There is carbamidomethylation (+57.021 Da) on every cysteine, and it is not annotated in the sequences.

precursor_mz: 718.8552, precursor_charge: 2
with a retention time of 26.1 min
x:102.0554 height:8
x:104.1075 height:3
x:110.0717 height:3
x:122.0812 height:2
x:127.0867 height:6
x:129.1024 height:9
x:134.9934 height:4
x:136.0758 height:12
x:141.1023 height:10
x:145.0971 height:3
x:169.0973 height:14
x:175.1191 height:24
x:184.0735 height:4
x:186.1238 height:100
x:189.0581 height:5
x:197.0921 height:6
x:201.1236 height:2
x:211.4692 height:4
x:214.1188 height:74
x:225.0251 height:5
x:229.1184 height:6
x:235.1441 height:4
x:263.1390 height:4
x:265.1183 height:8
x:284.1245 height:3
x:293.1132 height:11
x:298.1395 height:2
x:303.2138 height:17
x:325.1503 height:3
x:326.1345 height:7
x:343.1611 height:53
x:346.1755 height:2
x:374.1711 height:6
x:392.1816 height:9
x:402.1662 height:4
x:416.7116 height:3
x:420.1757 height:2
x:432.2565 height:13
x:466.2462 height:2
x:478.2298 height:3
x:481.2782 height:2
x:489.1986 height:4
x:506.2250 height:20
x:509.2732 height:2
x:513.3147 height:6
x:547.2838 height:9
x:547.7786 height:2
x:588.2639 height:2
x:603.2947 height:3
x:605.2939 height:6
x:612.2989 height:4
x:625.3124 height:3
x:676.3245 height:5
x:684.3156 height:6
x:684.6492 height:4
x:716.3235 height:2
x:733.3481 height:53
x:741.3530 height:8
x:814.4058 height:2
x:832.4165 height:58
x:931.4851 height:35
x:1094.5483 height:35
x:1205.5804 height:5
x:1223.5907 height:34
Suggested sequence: NVEYVVGEDEKR
Est. probability: 99%
Alternatives: none
Modifications: none | Chemical formula: C61H97N17O23 | Backbone bonds with an ion: 10 of 11 | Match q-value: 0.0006 | Stretches of unproven order: N1-V2
Annotated peaks:
y1	175.1191
y2	303.2138
y3	432.2565
y4	547.2838
y5	676.3245
y6	733.3481
y7	832.4165
y7^2	416.7116
y8	931.4851
y8^2	466.2462
y9	1094.5483
y9^2	547.7786
y10	1223.5907
y10^2	612.2989
b2	214.1188
b3	343.1611
b4	506.2250
b5	605.2939
y6-NH3	716.3235
y7-H2O	814.4058
y10-H2O	1205.5804
y10-H2O^2	603.2947
b2-NH3	197.0921
b3-H2O	325.1503
b3-NH3	326.1345
b4-NH3	489.1986
b5-NH3	588.2639
a2	186.1238
a4	478.2298
int VE-CO	201.1236
int VE	229.1184
int YV-CO	235.1441
int YV	263.1390
int EY-CO	265.1183
int EY	293.1132
int VEY-H2O	374.1711
int VEY	392.1816
imm E	102.0554
imm Y	136.0758

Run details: Biological source: Macrostomum lignano. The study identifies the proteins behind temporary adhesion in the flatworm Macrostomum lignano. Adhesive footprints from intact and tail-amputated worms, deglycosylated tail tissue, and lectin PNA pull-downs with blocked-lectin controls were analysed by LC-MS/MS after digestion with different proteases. Sample details: strain: DV1. Enzyme: trypsin. Instrument used: Q Exactive. Fragmentation used: HCD.